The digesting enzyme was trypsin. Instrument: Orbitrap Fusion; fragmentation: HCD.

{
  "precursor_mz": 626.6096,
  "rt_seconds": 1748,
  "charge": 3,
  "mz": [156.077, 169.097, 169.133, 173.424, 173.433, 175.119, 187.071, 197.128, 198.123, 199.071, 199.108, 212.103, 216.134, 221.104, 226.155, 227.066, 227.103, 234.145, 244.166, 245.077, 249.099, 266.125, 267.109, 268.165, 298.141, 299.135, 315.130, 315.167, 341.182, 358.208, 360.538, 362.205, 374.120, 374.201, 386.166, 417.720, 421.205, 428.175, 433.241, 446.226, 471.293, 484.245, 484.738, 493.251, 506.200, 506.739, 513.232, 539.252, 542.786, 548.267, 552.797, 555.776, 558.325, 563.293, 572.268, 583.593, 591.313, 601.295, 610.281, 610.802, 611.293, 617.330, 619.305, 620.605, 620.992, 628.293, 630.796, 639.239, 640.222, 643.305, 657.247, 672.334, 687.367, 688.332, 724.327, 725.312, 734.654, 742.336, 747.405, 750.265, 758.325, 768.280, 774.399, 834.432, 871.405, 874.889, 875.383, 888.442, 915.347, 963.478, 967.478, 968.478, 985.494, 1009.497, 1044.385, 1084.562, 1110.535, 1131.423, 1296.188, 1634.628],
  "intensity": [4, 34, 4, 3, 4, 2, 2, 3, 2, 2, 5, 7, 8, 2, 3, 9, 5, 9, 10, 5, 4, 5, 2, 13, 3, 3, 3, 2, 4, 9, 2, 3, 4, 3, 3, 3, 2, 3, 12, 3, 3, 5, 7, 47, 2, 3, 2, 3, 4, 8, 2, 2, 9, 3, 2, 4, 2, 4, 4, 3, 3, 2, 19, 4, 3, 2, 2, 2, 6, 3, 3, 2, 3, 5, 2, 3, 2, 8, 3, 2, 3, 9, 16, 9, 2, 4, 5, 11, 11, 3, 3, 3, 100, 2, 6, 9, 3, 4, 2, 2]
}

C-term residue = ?
K = lysine.

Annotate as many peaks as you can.
234.15 y_2 | 362.21 y_4 | 433.24 y_5 | 548.27 y_6 | 619.31 y_7 | 747.41 y_8 | 374.20 y_8++ | 834.43 y_9 | 417.72 y_9++ | 963.48 y_10 | 1110.54 y_11 | 555.78 y_11++ | 688.33 y_13++ | 874.89 y_16++ | 583.59 y_16+++ | 245.08 b_2 | 374.12 b_3 | 640.22 b_5 | 768.28 b_6 | 915.35 b_7 | 1044.39 b_8 | 1131.42 b_9 | 216.13 y_2-H2O | 266.13 y_6-NH3++ | 601.30 y_7-H2O | 610.80 y_12-H2O++ | 611.29 y_12-NH3++ | 227.07 b_2-H2O | 750.27 b_6-H2O | 620.61 precursor-H2O+++ | 315.13 internal ADAG | 315.17 internal KAD | 875.38 y_16++ iso1

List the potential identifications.
(+42.01)-SDEEHQFESKADAGASK (0.99)